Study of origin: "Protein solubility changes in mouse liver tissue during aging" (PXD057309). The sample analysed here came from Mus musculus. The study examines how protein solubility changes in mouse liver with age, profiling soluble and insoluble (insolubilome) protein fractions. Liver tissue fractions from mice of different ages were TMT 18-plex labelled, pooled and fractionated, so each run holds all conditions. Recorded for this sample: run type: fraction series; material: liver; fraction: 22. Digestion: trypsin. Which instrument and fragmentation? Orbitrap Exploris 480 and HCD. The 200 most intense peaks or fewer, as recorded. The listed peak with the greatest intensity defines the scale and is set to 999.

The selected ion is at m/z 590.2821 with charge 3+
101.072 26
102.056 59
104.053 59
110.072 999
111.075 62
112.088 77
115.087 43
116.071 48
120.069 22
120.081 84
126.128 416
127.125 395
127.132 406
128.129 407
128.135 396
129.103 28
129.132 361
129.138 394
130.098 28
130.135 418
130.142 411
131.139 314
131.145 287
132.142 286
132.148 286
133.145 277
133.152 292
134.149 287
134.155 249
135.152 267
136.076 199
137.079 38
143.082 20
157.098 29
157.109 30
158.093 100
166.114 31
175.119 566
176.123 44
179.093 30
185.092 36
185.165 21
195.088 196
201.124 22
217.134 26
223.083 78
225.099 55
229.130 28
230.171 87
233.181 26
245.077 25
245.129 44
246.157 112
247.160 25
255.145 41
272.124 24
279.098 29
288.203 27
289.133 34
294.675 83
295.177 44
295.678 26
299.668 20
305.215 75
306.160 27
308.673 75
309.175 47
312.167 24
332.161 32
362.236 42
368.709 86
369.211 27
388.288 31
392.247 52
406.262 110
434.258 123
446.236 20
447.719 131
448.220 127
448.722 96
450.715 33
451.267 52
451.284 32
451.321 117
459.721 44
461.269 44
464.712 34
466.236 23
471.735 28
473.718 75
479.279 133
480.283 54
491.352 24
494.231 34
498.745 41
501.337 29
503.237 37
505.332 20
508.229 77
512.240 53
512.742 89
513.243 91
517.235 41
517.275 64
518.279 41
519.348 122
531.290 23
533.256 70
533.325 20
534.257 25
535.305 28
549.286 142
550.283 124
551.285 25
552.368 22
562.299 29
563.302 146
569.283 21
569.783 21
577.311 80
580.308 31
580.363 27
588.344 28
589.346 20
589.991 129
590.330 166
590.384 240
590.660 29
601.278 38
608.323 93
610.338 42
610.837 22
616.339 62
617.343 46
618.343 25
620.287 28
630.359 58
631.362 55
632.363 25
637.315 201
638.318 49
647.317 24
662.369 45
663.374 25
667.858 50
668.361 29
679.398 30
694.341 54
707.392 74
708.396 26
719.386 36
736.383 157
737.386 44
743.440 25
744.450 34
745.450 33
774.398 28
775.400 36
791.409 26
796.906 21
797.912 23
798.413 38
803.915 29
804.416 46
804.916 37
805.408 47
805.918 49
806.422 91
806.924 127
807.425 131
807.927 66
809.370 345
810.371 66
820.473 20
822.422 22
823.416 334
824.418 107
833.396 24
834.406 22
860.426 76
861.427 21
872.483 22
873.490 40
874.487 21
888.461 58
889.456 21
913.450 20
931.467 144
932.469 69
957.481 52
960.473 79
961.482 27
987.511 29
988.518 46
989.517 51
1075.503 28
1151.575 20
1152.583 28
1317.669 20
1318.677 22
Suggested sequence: [+304.2071]-EEMDHSVSPFMR 99%
PTMs: a TMTpro tag on the N-terminus; Molecular formula: C69[13C]7H118N18[15N]2O24S2; Theoretical neutral mass: 1767.8245 Da; Precursor error: -0.0 ppm; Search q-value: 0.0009; Protein match: Sulfotransferase 1 family member D1 (Sult1d1, Q3UZZ6); Observed mass: 1767.824 Da
Peaks accounted for: 175.119 (y1) | 306.160 (y2) | 550.283 (y4) | 637.315 (y5) | 736.383 (y6) | 823.416 (y7) | 960.473 (y8) | 1075.503 (y9) | 434.258 (b1) | 563.302 (b2) | 694.341 (b3) | 809.370 (b4) | 473.718 (b5 2+) | 517.235 (b6 2+) | 157.109 (y1-H2O) | 158.093 (y1-NH3) | 289.133 (y2-NH3) | 533.256 (y4-NH3) | 620.287 (y5-NH3) | 805.408 (y7-H2O) | 471.735 (y8-H2O 2+) | 464.712 (b5-H2O 2+) | 508.229 (b6-H2O 2+) | 601.278 (b8-H2O 2+) | 406.262 (a1) | 535.305 (a2) | 157.098 (internal-SP-CO) | 185.092 (internal-SP) | 217.134 (internal-PF-CO) | 225.099 (internal-HS) | 245.129 (internal-PF) | 332.161 (internal-SPF) | 102.056 (imm E) | 104.053 (imm M) | 110.072 (imm H) | 112.088 (imm R-NH3) | 120.081 (imm F) | 305.215 (tag ion) | 126.128 (tag reporter) | 127.125 (tag reporter) | 127.132 (tag reporter) | 128.129 (tag reporter) | 128.135 (tag reporter) | 129.132 (tag reporter) | 129.138 (tag reporter) | 130.135 (tag reporter) | 130.142 (tag reporter) | 131.139 (tag reporter) | 131.145 (tag reporter) | 132.142 (tag reporter) | 132.148 (tag reporter) | 133.145 (tag reporter) | 133.152 (tag reporter) | 134.149 (tag reporter) | 134.155 (tag reporter) | 135.152 (tag reporter) | 111.075 (imm H isotope) | 176.123 (y1 isotope) | 534.257 (y4-NH3 isotope) | 551.285 (y4 isotope) | 638.318 (y5 isotope) | 737.386 (y6 isotope) | 810.371 (b4 isotope) | 824.418 (y7 isotope) | 961.482 (y8 isotope)
Likely co-fragmented peptide: [+304.2071]-SSHYDELLAAEAR, charge 3, m/z 589.31; its peaks: 246.157 (y2) | 446.236 (y4) | 479.279 (b2) | 517.275 (y5) | 616.339 (b3) | 630.359 (y6) | 743.440 (y7) | 872.483 (y8) | 987.511 (y9)